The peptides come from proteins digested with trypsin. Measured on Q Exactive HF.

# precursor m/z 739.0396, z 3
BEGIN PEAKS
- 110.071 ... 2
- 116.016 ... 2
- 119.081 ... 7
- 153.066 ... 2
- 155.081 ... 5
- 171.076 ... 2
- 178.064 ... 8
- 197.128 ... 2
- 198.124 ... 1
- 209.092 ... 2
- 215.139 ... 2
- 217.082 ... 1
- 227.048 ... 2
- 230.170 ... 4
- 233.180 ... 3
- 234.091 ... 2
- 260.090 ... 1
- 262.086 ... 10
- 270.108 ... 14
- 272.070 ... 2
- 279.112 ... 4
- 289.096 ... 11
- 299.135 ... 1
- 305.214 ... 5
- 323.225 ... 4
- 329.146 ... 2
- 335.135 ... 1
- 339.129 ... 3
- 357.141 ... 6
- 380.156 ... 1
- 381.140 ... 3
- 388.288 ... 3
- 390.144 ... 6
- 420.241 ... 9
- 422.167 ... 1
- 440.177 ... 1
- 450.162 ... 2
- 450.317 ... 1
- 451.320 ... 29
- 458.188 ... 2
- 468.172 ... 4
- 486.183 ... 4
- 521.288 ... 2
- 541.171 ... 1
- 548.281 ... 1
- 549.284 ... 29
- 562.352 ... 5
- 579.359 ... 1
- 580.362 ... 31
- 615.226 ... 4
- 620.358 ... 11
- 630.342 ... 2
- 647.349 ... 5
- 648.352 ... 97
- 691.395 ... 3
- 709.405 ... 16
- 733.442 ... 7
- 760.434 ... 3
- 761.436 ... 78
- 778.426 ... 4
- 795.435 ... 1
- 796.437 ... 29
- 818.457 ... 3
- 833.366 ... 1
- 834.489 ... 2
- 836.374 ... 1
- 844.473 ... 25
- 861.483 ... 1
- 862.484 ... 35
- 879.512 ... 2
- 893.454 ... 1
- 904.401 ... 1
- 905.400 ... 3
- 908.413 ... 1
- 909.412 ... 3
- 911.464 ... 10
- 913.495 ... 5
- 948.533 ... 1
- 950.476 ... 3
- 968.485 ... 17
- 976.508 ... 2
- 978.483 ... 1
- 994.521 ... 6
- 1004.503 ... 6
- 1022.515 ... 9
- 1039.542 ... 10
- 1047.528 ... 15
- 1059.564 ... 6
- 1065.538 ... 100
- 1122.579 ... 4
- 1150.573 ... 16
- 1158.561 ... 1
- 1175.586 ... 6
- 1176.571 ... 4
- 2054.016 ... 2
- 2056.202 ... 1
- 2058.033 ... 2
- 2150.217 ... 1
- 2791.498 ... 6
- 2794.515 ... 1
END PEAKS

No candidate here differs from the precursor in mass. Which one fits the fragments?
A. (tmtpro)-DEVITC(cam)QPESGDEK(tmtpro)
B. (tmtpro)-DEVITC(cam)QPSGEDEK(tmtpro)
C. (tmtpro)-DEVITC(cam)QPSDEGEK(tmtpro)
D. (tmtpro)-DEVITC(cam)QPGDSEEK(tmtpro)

It is D, (tmtpro)-DEVITC(cam)QPGDSEEK(tmtpro). A count of matched b and y ions gives 11 for A, 11 for B, 11 for C and 14 for D.

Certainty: firm, 99%
Fragment annotation: 155.081 internal PG, 197.128 internal IT-H2O, 215.139 internal IT, 217.082 internal SE, 234.091 internal TC(cam)-CO, 260.090 internal GDS, 262.086 internal TC(cam), 270.108 internal PGD, 289.096 internal C(cam)Q, 305.214 tag ion, 357.141 internal PGDS, 390.144 internal TC(cam)Q, 420.241 b1+, 451.320 y1+, 486.183 internal PGDSE, 521.288 a2+, 549.284 b2+, 562.352 y2-H2O+, 580.362 y2+, 615.226 internal PGDSEE, 620.358 a3+, 630.342 b3-H2O+, 648.352 b3+, 691.395 y3-H2O+, 709.405 y3+, 733.442 a4+, 761.436 b4+, 778.426 y4-H2O+, 796.437 y4+, 834.489 a5+, 844.473 b5-H2O+, 862.484 b5+, 893.454 y5-H2O+, 911.464 y5+, 950.476 y6-H2O+, 968.485 y6+, 994.521 a6+, 1004.503 b6-H2O+, 1022.515 b6+, 1047.528 y7-H2O+, 1065.538 y7+, 1122.579 a7+, 1150.573 b7+, 1175.586 y8-H2O+, 1176.571 y8-NH3+